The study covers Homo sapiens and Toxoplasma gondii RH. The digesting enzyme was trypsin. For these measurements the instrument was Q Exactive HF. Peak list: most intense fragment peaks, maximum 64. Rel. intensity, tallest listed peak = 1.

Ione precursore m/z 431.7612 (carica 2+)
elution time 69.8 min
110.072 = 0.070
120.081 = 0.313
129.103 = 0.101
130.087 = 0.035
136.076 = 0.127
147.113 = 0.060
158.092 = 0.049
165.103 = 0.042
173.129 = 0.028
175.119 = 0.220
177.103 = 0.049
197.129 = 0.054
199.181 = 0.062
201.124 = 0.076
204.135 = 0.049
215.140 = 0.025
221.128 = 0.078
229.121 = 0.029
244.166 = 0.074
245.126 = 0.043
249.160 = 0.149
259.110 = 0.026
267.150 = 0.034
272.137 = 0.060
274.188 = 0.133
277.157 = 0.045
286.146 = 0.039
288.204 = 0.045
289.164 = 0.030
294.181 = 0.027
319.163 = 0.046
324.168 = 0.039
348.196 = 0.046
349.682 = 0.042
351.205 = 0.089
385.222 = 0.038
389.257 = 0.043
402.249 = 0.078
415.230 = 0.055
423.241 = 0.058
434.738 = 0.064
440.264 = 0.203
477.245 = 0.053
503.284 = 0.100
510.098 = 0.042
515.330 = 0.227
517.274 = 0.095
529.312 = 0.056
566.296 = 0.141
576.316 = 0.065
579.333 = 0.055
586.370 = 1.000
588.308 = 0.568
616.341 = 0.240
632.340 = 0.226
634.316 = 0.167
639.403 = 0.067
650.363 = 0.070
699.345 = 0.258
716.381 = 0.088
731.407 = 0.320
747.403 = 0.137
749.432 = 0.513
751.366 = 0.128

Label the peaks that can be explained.
175.119 [y1], 289.164 [y2], 402.249 [y3], 515.330 [y4], 586.370 [y5], 749.432 [y6], 277.157 [b2], 348.196 [b3], 158.092 [y1-NH3], 272.137 [y2-NH3], 385.222 [y3-NH3], 249.160 [a2], 136.076 [Imm-Y]

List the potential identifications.
LYALINR
Conf.: confident
Alternatives: none

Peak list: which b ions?
b2 and b3.

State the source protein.
U3 small nucleolar RNA-associated protein 6 protein (BN1205_056780, B9QIX5, Toxoplasma gondii), residues 161 to 167.

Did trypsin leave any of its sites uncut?
None.